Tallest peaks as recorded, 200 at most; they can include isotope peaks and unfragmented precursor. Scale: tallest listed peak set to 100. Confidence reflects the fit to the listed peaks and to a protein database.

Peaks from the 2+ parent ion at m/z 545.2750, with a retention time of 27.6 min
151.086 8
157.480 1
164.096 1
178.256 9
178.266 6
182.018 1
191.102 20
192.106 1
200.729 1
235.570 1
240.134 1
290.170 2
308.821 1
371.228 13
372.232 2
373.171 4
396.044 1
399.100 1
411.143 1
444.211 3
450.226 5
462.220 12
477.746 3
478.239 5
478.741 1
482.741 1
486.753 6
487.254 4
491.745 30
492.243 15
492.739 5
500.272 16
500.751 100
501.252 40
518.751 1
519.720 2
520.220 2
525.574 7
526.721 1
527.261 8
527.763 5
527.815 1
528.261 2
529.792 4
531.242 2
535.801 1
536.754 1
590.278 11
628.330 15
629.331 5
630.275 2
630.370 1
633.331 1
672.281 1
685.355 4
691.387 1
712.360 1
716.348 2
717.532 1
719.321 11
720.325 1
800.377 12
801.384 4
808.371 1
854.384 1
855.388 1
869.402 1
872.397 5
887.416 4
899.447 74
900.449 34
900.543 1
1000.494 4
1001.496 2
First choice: KEIEQGDVTA, probability 99%
Formula: C45H76N12O19; Theoretical neutral mass: 1088.5350 Da; Bonds covered: 7 of 9; From protein: Sorting nexin-19 (SNX19, Q92543); Neutral mass: 1088.535 Da; Order not fixed by the main ion series: K1-I3
Fragment matches: y2 at 191.10, y2 13C at 192.11, b2-H2O at 240.13, y3 at 290.17, b3 at 371.23, b3 13C at 372.23, internal-GDVT at 373.17, y5-H2O at 444.21, b8²⁺ at 450.23, y5 at 462.22, b9-H2O²⁺ at 491.75, b9-H2O²⁺ 13C at 492.24, b4 at 500.27, b9²⁺ at 500.75, b9²⁺ 13C at 501.25, y6 at 590.28, b5 at 628.33, b5 13C at 629.33, b6 at 685.36, y7 at 719.32, y7 13C at 720.33, b7 at 800.38, b7 13C at 801.38, b8 at 899.45, b8 13C at 900.45, b9 at 1000.49, b9 13C at 1001.50

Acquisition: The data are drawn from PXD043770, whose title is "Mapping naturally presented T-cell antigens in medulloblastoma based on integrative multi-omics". Material from Homo sapiens was analysed. Sample details: material: brain tumor tissue; clinical group: medulloblastoma; extract: HLA class I immunoprecipitation (W6/32). Protease treatment was omitted before the peptides were measured. MS/MS on Orbitrap Fusion Lumos, fragmentation by CID.